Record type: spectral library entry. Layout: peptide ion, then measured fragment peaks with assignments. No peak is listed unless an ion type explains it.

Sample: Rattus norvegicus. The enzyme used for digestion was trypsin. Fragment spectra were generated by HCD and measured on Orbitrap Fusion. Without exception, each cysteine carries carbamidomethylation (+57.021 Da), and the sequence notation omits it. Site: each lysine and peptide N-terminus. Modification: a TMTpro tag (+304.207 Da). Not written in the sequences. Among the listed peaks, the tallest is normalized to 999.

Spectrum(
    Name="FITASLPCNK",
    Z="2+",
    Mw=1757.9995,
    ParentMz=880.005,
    ms2=[(120.081, 60, "imm(F)"), (305.215, 455, "tag ion"), (424.288, 209, "a1"), (451.320, 400, "y1"), (452.283, 607, "b1"), (537.372, 73, "a2"), (565.366, 354, "b2"), (666.415, 210, "b3"), (709.456, 76, "a4"), (719.441, 68, "b4-H2O"), (725.394, 76, "y3"), (737.452, 220, "b4"), (796.487, 74, "a5"), (806.473, 148, "b5-H2O"), (822.446, 999, "y4"), (824.485, 181, "b5"), (919.555, 146, "b6-H2O"), (920.560, 171, "b6-H2O isotope"), (937.567, 101, "b6"), (1022.559, 62, "y6"), (1093.598, 72, "y7")]
)
Match confidence: 0.99